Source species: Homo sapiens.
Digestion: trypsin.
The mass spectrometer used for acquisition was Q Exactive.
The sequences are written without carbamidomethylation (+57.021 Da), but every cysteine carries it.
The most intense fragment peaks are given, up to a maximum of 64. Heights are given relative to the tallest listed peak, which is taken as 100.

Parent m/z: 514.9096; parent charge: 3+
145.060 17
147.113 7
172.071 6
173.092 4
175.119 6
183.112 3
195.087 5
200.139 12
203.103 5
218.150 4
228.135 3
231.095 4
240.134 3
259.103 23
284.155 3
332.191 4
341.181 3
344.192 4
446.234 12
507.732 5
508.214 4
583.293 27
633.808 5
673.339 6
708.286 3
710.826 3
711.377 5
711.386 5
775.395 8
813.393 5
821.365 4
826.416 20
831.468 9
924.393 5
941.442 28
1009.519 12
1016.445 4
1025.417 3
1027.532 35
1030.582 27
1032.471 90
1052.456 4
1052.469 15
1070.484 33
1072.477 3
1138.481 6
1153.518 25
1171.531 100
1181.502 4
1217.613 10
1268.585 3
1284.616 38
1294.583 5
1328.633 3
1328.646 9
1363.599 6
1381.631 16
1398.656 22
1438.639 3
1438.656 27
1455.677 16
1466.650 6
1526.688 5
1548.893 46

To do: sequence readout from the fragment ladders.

From precursor m/z 514.9096 and charge 3+, the neutral mass comes to 1541.707 Da.

y series read C-terminus first; origin at water plus a proton (19.018):
y1 147.113: +128.095 = K
y2 218.150: +71.037 = A
y3 332.191: +114.041 = N
y4 446.234: +114.043 = N
y5 583.293: +137.059 = H
y6 711.386: +128.093 = K
y7 826.416: +115.030 = D
y8 941.442: +115.026 = D
y9 1070.484: +129.042 = E
y10 1171.531: +101.047 = T
y11 1284.616: +113.085 = L/I
y12 1398.656: +114.040 = N
y13 1455.677: +57.021 = G
Remaining mass between the last y ion and MH+: 87.04 = S

Here is the b series, read from the N-terminus and starting from a proton (1.007):
b2 145.060: +144.053 = a mass that would fit G + S
b3 259.103: +114.043 = N

The match is the peptide SGNLTEDDKHNNAK. Its calculated mass is 1541.707 Da. These steps cannot tell L from I.

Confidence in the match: 99%
Marked peaks: 145.060 is b2, 147.113 is y1, 172.071 is int GN, 200.139 is y2-H2O, 203.103 is int TE-CO, 218.150 is y2, 228.135 is int NL, 231.095 is int TE, 259.103 is b3, 332.191 is y3, 446.234 is y4, 583.293 is y5, 633.808 is y11-H2O++, 711.386 is y6, 826.416 is y7, 941.442 is y8, 1052.469 is y9-H2O, 1070.484 is y9, 1153.518 is y10-H2O, 1171.531 is y10, 1284.616 is y11, 1381.631 is y12-NH3, 1398.656 is y12, 1438.656 is y13-NH3, 1455.677 is y13